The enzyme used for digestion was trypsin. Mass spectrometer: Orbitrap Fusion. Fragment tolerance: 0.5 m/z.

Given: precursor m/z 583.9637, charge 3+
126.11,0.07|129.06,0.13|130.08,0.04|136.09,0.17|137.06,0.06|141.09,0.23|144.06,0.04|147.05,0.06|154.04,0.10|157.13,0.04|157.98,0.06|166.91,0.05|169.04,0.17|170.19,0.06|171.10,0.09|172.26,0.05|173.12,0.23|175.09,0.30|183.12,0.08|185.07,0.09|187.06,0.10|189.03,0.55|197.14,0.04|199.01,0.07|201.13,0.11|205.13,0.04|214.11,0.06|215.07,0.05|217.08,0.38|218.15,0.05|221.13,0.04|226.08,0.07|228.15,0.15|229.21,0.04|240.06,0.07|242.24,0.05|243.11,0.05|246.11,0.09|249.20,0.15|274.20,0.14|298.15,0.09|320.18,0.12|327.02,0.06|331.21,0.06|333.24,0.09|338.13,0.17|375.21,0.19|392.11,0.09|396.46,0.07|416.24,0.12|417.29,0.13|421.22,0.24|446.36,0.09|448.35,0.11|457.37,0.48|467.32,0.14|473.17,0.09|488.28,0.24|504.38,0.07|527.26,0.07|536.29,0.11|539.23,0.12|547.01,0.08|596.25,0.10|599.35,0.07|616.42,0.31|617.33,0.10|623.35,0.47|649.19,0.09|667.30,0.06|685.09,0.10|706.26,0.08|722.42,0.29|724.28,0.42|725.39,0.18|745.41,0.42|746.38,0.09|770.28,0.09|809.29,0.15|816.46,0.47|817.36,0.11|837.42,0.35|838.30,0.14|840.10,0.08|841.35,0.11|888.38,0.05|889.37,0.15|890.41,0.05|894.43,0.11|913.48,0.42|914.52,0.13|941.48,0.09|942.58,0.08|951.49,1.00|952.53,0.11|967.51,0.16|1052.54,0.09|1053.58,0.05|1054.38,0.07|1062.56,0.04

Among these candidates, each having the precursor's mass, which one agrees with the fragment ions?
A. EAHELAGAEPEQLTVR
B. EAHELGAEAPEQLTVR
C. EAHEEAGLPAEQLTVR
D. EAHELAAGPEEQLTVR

C, peptide EAHEEAGLPAEQLTVR. b and y ions matched to peaks: 9 for A, 12 for B, 17 for C and 10 for D.

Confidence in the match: near certain
Peaks accounted for: y1-H2O = 157.13, a2 = 173.12, y1 = 175.09, b2-H2O = 183.12, b2 = 201.13, y2 = 274.20, b3 = 338.13, y3 = 375.21, y8^2+ = 457.37, y4 = 488.28, b5 = 596.25, y5-NH3 = 599.35, y5 = 616.42, y5 13C = 617.33, b6 = 667.30, b7-H2O = 706.26, b7 = 724.28, b7 13C = 725.39, y6 = 745.41, y6 13C = 746.38, y7 = 816.46, y7 13C = 817.36, b8 = 837.42, b8 13C = 838.30, y8 = 913.48, y8 13C = 914.52